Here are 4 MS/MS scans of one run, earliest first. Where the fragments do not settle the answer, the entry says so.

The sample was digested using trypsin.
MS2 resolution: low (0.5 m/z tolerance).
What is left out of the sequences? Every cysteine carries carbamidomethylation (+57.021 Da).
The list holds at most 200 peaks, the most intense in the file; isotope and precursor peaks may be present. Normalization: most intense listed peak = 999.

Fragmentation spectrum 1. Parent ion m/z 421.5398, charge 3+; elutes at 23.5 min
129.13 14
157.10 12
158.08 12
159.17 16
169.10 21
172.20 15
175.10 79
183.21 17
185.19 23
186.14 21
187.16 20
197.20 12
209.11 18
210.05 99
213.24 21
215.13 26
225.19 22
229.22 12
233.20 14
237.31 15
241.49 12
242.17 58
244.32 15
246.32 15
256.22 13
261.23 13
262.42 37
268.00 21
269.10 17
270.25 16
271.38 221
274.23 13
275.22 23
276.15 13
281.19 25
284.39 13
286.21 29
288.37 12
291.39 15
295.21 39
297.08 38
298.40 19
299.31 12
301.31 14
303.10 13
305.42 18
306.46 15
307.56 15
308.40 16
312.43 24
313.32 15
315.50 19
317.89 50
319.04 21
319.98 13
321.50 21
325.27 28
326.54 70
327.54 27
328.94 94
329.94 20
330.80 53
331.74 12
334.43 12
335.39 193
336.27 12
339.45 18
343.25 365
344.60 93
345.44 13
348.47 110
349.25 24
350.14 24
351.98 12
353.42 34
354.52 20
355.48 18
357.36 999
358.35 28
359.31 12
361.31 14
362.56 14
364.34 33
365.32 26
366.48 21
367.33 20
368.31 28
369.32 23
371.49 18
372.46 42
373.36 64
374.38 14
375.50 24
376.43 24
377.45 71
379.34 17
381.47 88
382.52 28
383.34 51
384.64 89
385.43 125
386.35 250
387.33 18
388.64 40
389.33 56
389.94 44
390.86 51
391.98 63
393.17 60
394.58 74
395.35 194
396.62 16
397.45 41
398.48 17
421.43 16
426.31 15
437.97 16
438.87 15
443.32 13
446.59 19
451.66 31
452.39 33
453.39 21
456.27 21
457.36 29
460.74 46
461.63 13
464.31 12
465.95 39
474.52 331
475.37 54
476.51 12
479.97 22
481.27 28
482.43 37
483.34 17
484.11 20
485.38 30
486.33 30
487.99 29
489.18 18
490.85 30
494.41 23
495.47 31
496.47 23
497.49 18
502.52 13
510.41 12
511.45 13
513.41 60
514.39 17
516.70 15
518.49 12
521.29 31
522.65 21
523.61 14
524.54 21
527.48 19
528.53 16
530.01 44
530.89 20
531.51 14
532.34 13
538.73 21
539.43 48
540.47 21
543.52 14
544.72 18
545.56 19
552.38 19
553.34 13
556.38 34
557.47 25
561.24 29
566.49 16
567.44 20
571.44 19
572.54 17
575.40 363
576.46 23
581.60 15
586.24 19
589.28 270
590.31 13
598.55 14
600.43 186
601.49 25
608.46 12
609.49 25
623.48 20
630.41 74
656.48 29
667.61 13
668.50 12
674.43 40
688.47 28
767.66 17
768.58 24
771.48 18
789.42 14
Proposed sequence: [Formyl]-GTQHHVTMPAR (moderate, 75%); GT[Formyl]QHHVTMPAR (very low, 10%)
Measured neutral mass: 1261.598 Da
Annotation (first sequence):
y1 +R: 175.10
y3 +PA: 343.25
y5 +TM: 575.40
y6 +V: 674.43
y7 3+ +H: 271.38
b6 2+: 344.60
b7 2+ +T: 395.35
y6-H2O 2+: 328.94
b7-H2O 2+: 386.35
y4 or y8 2+: 474.52
b5 or y10 2+: 589.28
y5 13C: 576.46

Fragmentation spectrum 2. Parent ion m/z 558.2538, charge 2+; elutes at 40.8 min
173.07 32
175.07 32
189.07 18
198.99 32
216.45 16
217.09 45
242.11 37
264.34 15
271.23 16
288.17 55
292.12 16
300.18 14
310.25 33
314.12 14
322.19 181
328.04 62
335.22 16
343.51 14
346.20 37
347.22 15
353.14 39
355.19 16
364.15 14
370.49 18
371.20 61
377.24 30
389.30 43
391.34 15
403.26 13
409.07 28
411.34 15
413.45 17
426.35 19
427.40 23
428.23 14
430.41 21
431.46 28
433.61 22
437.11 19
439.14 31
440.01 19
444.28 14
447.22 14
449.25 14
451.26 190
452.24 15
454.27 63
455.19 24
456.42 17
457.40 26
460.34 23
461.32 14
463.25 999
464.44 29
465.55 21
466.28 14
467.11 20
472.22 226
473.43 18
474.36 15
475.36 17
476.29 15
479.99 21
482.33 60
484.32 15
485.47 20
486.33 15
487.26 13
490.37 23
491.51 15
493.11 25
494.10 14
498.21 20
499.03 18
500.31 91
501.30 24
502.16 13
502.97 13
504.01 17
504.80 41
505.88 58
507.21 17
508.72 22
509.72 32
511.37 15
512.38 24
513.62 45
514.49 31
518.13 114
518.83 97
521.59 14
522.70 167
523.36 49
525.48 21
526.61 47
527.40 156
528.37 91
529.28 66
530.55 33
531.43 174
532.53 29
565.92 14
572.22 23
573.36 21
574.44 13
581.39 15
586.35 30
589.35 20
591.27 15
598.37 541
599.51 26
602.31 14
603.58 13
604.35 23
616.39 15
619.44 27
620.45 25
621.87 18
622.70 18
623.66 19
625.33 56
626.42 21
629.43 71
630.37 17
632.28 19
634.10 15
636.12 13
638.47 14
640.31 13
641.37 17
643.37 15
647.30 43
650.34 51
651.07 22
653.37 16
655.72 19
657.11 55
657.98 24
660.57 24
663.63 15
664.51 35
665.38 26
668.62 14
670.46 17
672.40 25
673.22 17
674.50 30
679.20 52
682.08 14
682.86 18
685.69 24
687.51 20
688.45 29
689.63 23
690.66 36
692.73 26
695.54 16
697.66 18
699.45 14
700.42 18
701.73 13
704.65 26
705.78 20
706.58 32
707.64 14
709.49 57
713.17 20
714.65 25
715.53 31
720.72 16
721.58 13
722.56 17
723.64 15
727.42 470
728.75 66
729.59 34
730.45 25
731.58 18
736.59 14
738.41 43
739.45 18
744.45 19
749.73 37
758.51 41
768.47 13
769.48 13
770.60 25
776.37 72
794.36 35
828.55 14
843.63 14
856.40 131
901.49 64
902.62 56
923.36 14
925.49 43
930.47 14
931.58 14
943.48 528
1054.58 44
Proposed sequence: ATSET[Formyl]FEFR (high, 90%)
Mods: formylation on T5
Chemical formula: C49H70N12O18
Error: -0.1 ppm
Measured neutral mass: 1114.493 Da
Order not shown by the fragments: none
Annotation:
y1 +R: 175.07
y2 +F: 322.19
y3 +E: 451.26
y4 +F: 598.37
y5 +T[Formyl]: 727.42
y6 +E: 856.40
y7 +S: 943.48
y7 2+: 472.22
y8 2+ +T: 522.70
b2 +AT: 173.07
b5 +SET[Formyl]: 518.13
b7 +FE: 794.36
y7-H2O 2+: 463.25
b3-H2O: 242.11
b4-H2O: 371.20
b5-H2O: 500.31
b6-H2O: 647.30
b7-H2O: 776.37
y3 13C: 452.24
b5-H2O 13C: 501.30
y4 13C: 599.51

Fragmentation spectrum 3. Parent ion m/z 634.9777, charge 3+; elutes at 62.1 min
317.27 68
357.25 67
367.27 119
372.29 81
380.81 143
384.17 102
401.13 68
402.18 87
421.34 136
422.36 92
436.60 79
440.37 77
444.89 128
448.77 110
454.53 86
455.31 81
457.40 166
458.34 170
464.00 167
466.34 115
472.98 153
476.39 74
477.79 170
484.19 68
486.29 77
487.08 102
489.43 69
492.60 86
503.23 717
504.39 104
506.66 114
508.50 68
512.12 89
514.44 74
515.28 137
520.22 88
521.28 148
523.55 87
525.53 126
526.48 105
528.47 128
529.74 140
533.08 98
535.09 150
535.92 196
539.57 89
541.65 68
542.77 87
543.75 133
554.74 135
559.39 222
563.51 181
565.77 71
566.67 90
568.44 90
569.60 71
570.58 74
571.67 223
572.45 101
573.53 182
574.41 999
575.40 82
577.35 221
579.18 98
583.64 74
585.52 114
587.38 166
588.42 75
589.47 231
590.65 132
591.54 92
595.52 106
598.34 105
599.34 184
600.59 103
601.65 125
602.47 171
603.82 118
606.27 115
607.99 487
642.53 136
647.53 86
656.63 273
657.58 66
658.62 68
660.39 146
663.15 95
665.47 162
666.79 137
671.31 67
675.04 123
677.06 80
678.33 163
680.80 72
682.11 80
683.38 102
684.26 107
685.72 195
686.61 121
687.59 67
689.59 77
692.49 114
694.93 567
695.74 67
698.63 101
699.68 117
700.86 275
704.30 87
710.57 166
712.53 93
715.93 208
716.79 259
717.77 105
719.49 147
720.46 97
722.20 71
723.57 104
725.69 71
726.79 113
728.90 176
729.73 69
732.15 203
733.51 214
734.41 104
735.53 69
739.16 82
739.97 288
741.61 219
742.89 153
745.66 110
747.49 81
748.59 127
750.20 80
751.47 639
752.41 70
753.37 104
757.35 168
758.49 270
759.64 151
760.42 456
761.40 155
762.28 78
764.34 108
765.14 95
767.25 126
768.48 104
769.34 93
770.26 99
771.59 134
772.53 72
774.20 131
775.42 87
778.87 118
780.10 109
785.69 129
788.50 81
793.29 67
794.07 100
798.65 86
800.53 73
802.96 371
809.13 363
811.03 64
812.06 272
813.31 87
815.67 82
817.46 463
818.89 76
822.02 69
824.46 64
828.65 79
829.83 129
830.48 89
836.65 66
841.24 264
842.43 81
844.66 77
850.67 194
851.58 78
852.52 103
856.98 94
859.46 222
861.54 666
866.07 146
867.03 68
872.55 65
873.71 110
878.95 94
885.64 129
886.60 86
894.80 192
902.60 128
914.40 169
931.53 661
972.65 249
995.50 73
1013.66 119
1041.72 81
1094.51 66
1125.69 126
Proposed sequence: N[Deamidated]GNDLDKTINGWAGEVAK (high, 85%); NGN[Deamidated]DLDKTINGWAGEVAK (very low, 10%)
Mods: deamidation on N1
Chemical formula: C81H127N23O30
Error: -0.3 ppm
Measured neutral mass: 1901.911 Da
Order not shown by the fragments: N1-G2, D6-K7, G14-E15, V16-A17
Annotation (first sequence):
y3 +VAK: 317.27
y5 +GE: 503.23
y6 +A: 574.41
y7 +W: 760.42
y8 +G: 817.46
y9 +N: 931.53
y9 2+: 466.34
y11 2+ +TI: 573.53
y13 2+ +DK: 694.93
y14 2+ +L: 751.47
y15 2+ +D: 809.13
y16 2+ +N: 866.07
b4: 402.18
b5 +L: 515.28
b7 +DK: 758.49
b8 +T: 859.46
b12 2+: 665.47
b13 2+ +A: 700.86
b15 2+ +GE: 794.07
b17 2+ +VA: 878.95
y5 13C: 504.39
y6 13C: 575.40
b7 13C: 759.64
y7 13C: 761.40

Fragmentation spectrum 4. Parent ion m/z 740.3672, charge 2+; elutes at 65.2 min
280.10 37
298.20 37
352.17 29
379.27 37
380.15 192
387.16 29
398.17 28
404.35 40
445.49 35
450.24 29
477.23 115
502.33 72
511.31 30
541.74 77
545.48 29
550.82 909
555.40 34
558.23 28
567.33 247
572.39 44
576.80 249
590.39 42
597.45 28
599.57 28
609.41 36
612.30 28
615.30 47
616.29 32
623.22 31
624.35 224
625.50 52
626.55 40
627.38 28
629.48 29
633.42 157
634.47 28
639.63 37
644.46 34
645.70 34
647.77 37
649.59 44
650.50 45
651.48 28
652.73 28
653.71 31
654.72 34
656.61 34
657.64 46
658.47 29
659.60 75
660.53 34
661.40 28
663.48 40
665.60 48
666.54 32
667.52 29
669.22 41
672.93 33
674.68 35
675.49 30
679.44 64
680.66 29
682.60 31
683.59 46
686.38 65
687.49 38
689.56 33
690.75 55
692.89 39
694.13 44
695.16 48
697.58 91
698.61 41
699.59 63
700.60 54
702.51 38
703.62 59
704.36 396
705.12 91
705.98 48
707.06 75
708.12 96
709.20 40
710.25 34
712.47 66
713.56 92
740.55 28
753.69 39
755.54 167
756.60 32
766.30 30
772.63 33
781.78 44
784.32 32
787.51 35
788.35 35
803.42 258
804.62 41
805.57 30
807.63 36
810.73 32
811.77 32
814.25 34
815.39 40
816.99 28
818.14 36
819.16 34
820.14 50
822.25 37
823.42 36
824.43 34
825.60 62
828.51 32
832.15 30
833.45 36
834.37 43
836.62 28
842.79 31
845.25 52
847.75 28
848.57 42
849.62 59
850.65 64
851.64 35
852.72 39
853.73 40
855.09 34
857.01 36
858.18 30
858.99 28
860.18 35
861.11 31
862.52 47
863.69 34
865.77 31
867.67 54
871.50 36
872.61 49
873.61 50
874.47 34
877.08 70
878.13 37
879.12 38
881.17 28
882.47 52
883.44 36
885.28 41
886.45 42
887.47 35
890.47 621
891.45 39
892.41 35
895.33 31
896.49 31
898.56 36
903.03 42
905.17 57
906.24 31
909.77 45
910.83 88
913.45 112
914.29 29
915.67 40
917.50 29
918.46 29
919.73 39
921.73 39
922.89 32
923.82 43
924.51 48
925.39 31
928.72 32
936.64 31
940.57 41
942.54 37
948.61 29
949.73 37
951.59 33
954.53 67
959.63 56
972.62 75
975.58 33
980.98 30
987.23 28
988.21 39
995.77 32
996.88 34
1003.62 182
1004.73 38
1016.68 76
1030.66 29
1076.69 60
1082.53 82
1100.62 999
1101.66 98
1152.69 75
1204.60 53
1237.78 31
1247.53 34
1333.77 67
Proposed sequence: [Formyl]-GFFPLSVHYQEK (moderate, 80%)
Measured neutral mass: 1478.720 Da
Annotation:
y4: 567.33
y5 +H: 704.36
y6 +V: 803.42
y7 +S: 890.47
y8 +L: 1003.62
y9 +P: 1100.62
y9 2+: 550.82
y10 2+ +F: 624.35
b3 +[Formyl]-GFF: 380.15
b4 +P: 477.23
b5 +L: 590.39
b8 +SVH: 913.45
b10 +YQ: 1204.60
y9-H2O: 1082.53
a3: 352.17
y6 13C: 804.62
y7 13C: 891.45
b8 13C: 914.29
y8 13C: 1004.73
y9 13C: 1101.66